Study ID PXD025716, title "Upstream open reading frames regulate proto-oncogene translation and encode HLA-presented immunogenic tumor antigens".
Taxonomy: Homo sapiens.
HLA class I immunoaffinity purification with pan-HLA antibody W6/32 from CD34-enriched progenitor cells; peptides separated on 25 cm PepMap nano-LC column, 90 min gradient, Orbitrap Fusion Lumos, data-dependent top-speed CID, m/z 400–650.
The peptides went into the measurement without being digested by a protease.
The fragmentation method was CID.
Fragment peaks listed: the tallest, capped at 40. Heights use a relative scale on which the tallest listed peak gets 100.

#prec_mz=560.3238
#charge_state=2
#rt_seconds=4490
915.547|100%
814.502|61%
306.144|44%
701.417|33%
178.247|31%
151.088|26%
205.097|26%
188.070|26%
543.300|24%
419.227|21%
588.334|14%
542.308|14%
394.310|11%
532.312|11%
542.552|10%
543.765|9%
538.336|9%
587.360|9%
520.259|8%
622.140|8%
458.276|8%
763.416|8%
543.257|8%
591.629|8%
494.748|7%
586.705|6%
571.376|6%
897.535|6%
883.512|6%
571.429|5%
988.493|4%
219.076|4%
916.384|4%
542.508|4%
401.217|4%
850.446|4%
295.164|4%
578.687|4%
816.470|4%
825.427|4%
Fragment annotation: 915.547 = b9 | 814.502 = b8 | 306.144 = y2 | 701.417 = b7 | 205.097 = y1 | 419.227 = y3 | 588.334 = b6 | 532.312 = y4 | 458.276 = b9²⁺ | 897.535 = b9-H2O | 401.217 = y3-H2O
First choice: KSSATLLLTW
ID confidence: probable
Mods: none | Formula: C52H86N12O15 | Calculated mass: 1118.6336 Da | Matched intensity: 54% | Bonds covered: 4 of 9 | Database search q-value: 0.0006 | Protein's organism: Homo sapiens